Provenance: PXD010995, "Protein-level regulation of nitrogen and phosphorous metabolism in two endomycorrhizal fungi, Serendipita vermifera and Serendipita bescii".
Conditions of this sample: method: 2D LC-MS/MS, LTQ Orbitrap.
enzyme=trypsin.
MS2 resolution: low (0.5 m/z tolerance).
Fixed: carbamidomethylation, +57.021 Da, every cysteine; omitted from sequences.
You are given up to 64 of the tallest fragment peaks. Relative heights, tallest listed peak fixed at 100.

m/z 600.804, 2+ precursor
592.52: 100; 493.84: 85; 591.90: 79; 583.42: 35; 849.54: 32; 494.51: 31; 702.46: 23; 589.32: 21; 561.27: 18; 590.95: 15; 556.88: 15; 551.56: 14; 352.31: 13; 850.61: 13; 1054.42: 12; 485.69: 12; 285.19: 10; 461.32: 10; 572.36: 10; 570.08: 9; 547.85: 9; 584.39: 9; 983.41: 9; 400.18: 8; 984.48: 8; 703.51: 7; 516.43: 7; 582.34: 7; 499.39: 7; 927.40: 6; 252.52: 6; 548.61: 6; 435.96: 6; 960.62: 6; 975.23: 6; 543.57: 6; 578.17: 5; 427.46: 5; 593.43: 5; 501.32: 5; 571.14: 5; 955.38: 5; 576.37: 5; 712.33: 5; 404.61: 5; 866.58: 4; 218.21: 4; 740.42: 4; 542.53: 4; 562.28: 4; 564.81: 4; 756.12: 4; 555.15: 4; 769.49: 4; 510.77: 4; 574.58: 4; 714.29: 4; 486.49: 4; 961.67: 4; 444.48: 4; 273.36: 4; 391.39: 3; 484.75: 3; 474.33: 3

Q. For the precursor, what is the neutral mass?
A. 1199.593 Da = 2 × (m/z − 1.00728).

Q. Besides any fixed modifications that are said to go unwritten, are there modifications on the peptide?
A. Nope.

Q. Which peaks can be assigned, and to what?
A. 218.21 is y2 +AK; 461.32 is y4 +NE; 589.32 is y5 +Q; 702.46 is y6 +L; 849.54 is y7 +F; 493.84 is y8++ +H; 551.56 is y9++ +D; 352.31 is b3 +VDH; 499.39 is b4 +F; 740.42 is b6 +LQ; 983.41 is b8 +NE; 1054.42 is b9 +A; 572.36 is y5-NH3; 591.90 is p-H2O++; 703.51 is y6 iso1; 850.61 is y7 iso1

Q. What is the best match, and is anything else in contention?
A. VDHFLQNEAK
Estimated confidence: 99%

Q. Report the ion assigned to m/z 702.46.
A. Peak at m/z 702.46, assigned y6: the last 6 residues (LQNEAK), charge 1+.